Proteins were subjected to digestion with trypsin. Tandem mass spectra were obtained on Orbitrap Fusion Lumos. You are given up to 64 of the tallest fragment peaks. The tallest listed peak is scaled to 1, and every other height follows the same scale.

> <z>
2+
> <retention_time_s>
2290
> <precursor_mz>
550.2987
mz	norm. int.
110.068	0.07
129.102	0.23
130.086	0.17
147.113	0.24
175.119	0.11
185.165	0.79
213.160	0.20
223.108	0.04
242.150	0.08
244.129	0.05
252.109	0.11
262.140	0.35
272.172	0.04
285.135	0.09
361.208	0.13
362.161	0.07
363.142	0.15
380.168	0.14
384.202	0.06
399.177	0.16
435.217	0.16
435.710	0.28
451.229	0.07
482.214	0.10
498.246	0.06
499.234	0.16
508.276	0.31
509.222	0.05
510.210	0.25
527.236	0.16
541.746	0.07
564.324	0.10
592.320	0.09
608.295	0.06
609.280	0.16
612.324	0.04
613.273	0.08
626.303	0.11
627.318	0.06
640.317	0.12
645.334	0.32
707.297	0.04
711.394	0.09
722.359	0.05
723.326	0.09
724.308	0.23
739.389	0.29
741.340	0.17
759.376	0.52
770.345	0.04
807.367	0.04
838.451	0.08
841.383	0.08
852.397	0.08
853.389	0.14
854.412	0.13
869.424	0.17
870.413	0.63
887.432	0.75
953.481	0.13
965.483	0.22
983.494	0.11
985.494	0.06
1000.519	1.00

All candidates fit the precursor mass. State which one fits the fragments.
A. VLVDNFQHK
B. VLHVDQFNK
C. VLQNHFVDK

C, VLQNHFVDK. Tally of matched b and y ions: 5 for A, 6 for B and 13 for C.

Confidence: near certain
Peak assignments: 147.11 = y1, 262.14 = y2, 361.21 = y3, 508.28 = y4, 645.33 = y5, 759.38 = y6, 887.43 = y7, 1000.52 = y8, 213.16 = b2, 592.32 = b5, 739.39 = b6, 838.45 = b7, 953.48 = b8, 129.10 = y1-H2O, 130.09 = y1-NH3, 244.13 = y2-H2O, 627.32 = y5-H2O, 869.42 = y7-H2O, 870.41 = y7-NH3, 435.22 = y7-H2O++, 435.71 = y7-NH3++, 983.49 = y8-NH3, 722.36 = b6-NH3, 185.17 = a2, 564.32 = a5, 711.39 = a6, 242.15 = int LQ, 252.11 = int NH, 285.14 = int HF, 380.17 = int QNH, 384.20 = int HFV, 399.18 = int NHF, 498.25 = int NHFV, 527.24 = int QNHF